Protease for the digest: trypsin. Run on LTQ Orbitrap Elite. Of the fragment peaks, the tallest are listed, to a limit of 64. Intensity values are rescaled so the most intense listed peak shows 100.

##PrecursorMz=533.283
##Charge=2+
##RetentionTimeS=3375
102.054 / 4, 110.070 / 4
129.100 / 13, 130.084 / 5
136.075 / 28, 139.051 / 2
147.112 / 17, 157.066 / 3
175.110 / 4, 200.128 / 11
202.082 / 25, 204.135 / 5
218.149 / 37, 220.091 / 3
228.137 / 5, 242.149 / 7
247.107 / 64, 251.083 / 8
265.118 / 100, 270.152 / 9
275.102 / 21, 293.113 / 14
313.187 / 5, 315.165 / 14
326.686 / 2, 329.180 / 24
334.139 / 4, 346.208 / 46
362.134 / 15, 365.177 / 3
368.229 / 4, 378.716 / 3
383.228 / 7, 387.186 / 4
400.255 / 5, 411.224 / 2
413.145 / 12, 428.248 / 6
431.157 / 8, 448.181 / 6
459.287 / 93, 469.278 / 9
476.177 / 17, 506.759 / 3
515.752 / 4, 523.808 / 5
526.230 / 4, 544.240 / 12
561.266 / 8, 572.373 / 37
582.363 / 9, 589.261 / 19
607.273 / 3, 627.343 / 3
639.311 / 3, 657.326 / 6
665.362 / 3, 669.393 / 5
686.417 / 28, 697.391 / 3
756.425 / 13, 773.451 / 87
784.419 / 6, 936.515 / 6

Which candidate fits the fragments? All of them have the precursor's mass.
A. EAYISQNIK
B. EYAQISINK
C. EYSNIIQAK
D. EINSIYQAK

Choose C, EYSNIIQAK. b and y ions with a match: 2 for A, 4 for B, 10 for C and 4 for D.

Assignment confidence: firm, 99%
Ion assignments: 265.118 a_2, 459.287 y_4, 773.451 y_7, 346.208 y_3, 572.373 y_5, 218.149 y_2, 686.417 y_6, 136.075 Y immonium, 202.082 internal-SN, 329.180 y_3-NH3, 275.102 b_2-H2O, 589.261 b_5-H2O, 476.177 b_4-H2O, 147.112 y_1, 362.134 b_3-H2O, 315.165 internal-SNI, 293.113 b_2, 756.425 y_7-NH3, 469.278 internal-NIIQ, 242.149 internal-IQ, 428.248 internal-SNII, 936.515 y_8, 130.084 y_1-NH3, 669.393 y_6-NH3, 313.187 internal-IQA, 102.054 a_1, 378.716 y_7-NH3²⁺, 607.273 b_5